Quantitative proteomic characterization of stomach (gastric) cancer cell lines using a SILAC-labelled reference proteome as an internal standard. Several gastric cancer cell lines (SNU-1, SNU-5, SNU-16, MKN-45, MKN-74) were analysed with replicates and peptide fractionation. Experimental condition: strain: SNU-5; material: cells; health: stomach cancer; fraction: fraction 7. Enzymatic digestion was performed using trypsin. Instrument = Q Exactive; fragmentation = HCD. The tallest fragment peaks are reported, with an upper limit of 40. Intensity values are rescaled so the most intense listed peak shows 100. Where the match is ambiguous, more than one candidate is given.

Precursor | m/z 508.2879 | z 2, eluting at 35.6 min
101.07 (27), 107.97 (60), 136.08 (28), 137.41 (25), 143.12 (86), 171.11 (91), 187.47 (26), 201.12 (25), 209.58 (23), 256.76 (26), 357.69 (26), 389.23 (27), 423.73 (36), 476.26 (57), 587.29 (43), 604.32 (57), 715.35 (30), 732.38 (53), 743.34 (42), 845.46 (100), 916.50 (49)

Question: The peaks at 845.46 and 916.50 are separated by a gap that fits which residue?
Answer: gap=71.04; residue=alanine (A); residue mass=71.04

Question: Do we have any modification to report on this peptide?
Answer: Yes. Reportable: a heavy SILAC label on K9.

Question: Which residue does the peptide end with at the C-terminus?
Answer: K, that is, lysine.

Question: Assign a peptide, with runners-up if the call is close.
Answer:
1) VALQQSFSK[+8.0142] | near certain

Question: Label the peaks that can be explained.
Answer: 101.07 [immonium Q], 143.12 [a2], 171.11 [b2], 357.69 [y6-H2O++], 389.23 [y3], 476.26 [y4], 587.29 [y5-NH3], 604.32 [y5], 715.35 [y6-NH3], 732.38 [y6], 845.46 [y7], 916.50 [y8]

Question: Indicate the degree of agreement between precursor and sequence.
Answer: Calc. m/z 508.2867, error +2.3 ppm.

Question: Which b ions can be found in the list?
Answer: b2.

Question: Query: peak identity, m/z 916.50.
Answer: At m/z 916.50 the ion is y8, which denotes the last 8 residues (ALQQSFSK), charge 1+.